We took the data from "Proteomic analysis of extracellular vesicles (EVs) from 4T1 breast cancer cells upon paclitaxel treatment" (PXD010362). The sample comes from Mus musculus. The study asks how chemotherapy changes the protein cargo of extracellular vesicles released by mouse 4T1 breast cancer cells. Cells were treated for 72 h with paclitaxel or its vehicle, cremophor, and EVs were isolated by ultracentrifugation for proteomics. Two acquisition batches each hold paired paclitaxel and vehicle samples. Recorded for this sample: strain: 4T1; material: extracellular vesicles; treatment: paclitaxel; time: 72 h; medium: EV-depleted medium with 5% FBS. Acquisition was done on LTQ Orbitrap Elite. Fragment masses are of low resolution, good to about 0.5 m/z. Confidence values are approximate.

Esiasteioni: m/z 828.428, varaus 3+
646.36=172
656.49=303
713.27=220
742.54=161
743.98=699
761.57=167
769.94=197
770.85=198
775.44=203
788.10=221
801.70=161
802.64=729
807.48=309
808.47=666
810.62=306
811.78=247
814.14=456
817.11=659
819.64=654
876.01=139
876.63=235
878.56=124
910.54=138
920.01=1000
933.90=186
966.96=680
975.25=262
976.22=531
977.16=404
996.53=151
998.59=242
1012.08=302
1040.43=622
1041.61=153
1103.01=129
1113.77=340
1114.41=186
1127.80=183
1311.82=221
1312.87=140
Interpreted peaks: none made
Top hit: unidentified
Precursor neutral mass: 2482.262 Da